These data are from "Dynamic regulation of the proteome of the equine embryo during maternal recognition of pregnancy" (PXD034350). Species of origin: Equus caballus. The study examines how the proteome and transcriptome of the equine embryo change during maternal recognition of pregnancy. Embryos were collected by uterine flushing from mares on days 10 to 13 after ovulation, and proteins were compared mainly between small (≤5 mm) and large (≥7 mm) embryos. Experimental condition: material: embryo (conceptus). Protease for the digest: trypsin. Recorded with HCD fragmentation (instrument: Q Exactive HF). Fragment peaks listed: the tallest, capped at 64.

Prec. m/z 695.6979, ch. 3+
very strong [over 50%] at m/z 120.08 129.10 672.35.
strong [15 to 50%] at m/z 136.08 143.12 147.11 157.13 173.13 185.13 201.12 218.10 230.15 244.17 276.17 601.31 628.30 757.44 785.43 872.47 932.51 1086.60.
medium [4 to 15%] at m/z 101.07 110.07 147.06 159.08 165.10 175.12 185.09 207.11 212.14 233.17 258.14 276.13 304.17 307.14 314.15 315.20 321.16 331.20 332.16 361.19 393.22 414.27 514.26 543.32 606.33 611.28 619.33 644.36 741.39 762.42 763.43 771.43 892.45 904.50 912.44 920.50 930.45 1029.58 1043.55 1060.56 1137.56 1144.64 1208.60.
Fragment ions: y1 = 147.11; y2 = 244.17; y3 = 315.20; y5 = 543.32; y6 = 672.35; y7 = 771.43; y8 = 872.47; b2 = 258.14; b5 = 628.30; b6 = 741.39; y1-H2O = 129.10; b5-NH3 = 611.28; a2 = 230.15; Imm-Q = 101.07
Rank 1: (cam)-SLQNQITNSGLTVELDAPK
Estimated confidence: 50%
Also possible: other (confidence 50%)